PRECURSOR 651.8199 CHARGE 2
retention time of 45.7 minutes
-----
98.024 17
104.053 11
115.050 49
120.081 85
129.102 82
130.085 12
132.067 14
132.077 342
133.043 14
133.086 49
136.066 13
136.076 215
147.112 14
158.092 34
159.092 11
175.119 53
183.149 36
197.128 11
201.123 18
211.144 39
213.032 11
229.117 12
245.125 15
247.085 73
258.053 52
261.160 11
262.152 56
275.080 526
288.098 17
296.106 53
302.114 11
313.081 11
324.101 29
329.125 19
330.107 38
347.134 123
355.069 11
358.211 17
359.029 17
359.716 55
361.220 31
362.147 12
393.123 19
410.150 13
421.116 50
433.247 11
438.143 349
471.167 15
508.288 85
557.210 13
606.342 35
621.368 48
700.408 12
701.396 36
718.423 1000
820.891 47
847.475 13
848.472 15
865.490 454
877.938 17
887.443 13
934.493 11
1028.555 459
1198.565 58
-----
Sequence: NC(cam)YFPIFVSR (prob. 99%)
Error: +2.0 ppm
Matched intensity: 78%
Bonds covered: 8 of 9
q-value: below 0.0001
Order not shown by the fragments: N1-C2
Ions assigned: 175.119 [y(1) +R]; 262.152 [y(2) +S]; 361.220 [y(3) +V]; 508.288 [y(4) +F]; 621.368 [y(5) +I]; 718.423 [y(6) +P]; 359.716 [y(6)²⁺]; 865.490 [y(7) +F]; 433.247 [y(7)²⁺]; 1028.555 [y(8) +Y]; 275.080 [b(2) +NC(cam)]; 438.143 [b(3) +Y]; 158.092 [y(1)-NH3]; 245.125 [y(2)-NH3]; 700.408 [y(6)-H2O]; 701.396 [y(6)-NH3]; 847.475 [y(7)-H2O]; 848.472 [y(7)-NH3]; 258.053 [b(2)-NH3]; 421.116 [b(3)-NH3]; 247.085 [a(2)]; 410.150 [a(3)]; 183.149 [internal PI-CO]; 211.144 [internal PI]; 261.160 [internal IF]; 296.106 [internal C(cam)Y-CO]; 324.101 [internal C(cam)Y]; 358.211 [internal FPI]; 471.167 [internal C(cam)YF]; 120.081 [Imm-F]; 133.043 [Imm-C(cam)]; 136.076 [Imm-Y]

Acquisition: The sample derives from Nezara viridula. Conditions of this sample: material: salivary glands; sex and stage: mature female; extract: soluble protein extract, trypsin digest. Cleavage enzyme: trypsin. For these measurements the instrument was Q Exactive Plus.